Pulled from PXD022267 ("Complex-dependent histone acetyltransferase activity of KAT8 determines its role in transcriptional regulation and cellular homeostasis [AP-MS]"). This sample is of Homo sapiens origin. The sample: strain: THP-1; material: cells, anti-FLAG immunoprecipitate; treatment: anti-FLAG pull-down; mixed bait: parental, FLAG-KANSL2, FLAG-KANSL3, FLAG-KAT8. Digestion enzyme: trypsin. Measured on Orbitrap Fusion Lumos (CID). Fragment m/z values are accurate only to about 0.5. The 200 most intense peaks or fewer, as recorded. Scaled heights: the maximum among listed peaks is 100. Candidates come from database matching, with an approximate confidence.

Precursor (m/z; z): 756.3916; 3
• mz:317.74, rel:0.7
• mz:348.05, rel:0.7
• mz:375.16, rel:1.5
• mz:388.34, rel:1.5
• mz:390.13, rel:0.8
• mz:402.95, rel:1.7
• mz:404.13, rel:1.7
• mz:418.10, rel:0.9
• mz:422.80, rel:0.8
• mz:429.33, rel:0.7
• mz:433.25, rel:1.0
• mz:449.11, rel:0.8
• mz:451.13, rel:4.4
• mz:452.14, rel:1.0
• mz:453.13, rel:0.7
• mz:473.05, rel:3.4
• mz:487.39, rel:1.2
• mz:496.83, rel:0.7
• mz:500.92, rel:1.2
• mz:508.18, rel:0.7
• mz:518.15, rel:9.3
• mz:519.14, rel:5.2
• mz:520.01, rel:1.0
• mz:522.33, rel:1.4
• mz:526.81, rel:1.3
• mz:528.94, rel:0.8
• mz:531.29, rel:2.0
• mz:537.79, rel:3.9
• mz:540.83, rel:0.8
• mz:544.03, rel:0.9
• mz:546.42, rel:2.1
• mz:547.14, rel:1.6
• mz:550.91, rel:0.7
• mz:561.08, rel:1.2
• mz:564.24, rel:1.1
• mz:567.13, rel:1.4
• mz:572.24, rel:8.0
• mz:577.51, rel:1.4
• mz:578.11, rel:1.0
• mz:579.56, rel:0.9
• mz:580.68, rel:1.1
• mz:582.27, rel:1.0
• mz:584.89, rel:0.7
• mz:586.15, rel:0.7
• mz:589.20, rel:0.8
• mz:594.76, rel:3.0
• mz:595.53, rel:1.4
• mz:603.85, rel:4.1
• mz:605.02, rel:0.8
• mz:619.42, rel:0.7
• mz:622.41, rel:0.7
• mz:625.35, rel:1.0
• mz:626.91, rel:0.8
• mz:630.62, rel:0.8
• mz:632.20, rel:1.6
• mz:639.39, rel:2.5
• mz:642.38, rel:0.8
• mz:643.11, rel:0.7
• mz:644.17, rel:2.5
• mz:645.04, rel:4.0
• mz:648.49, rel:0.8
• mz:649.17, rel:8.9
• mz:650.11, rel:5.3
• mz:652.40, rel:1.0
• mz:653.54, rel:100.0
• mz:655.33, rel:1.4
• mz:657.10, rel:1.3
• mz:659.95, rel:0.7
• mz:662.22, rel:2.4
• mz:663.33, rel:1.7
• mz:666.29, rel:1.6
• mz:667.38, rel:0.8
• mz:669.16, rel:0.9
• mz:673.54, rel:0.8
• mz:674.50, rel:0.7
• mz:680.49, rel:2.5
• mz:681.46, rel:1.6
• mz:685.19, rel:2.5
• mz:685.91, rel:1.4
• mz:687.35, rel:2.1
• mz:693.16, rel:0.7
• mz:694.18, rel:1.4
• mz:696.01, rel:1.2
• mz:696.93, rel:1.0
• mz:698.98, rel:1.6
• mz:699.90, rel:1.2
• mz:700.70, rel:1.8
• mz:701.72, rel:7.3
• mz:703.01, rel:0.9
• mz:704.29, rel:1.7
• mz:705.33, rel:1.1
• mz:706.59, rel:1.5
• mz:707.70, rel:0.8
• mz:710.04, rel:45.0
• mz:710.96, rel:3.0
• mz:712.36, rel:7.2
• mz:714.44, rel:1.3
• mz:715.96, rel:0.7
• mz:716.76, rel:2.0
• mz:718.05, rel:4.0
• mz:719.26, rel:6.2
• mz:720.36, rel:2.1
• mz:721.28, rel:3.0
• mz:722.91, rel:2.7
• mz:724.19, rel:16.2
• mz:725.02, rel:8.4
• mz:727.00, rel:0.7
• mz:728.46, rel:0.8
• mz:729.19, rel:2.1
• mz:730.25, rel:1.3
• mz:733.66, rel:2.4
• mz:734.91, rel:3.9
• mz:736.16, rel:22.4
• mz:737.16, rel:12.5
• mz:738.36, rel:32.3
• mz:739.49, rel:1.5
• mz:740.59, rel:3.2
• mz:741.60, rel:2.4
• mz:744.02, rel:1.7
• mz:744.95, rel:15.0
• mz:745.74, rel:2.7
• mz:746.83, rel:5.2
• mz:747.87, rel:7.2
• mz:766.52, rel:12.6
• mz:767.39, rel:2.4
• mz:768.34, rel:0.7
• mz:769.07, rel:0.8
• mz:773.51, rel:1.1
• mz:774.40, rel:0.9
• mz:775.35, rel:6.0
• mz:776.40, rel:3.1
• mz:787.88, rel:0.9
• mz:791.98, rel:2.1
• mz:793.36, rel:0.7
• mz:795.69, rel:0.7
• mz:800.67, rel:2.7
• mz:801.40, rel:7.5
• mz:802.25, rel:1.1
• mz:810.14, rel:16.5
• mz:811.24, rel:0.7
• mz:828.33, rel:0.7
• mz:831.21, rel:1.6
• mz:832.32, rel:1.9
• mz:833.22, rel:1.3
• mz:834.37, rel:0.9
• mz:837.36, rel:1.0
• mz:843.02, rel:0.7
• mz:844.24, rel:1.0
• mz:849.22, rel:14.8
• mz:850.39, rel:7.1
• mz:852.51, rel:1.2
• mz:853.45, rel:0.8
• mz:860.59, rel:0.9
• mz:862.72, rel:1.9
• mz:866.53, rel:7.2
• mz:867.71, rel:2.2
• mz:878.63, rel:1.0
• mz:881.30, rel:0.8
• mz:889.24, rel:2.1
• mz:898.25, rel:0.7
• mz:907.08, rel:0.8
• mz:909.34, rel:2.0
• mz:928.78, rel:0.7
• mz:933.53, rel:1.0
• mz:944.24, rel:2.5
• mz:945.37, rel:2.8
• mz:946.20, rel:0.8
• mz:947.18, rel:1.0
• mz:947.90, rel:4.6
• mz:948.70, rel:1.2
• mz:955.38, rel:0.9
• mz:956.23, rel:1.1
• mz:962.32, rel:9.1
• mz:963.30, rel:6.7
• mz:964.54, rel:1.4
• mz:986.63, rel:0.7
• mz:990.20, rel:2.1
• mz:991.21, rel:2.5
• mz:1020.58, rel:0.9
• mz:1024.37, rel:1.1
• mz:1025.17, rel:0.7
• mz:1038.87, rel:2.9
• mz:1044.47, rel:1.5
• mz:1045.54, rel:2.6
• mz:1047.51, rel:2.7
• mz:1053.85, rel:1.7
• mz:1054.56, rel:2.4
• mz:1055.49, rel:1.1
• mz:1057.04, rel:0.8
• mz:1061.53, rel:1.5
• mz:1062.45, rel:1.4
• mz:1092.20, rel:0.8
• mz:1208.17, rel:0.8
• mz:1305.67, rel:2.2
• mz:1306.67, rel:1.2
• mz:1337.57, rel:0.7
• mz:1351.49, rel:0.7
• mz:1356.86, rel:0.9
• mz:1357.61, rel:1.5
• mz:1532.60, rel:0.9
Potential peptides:
1. (+304.21)-QTQISETNVILSMDNNR	99%
Modifications: a TMTpro tag on the N-terminus
Elemental formula: C87[13C]7H160N26[15N]2O34S
Theoretical neutral mass: 2266.1548 Da
Error: -0.8 ppm
Intensity explained: 44%
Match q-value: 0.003
Taxon: Homo sapiens
Observed mass: 2266.153 Da
Assigned peaks: 653.54 -> b9^2+, 710.04 -> b10^2+, 736.16 -> y6, 810.14 -> b12^2+, 849.22 -> y7, 766.52 -> b11^2+, 737.16 -> y6 M+1, 518.15 -> y4, 962.32 -> y8, 649.17 -> y5, 850.39 -> y7 M+1, 963.30 -> y8 M+1, 775.35 -> b4, 746.83 -> y13^2+, 603.85 -> b8^2+, 776.40 -> b4 M+1, 945.37 -> y8-NH3, 662.22 -> b3, 1305.67 -> b9, 531.29 -> y9^2+, 1306.67 -> b9 M+1, 946.20 -> y8-NH3 M+1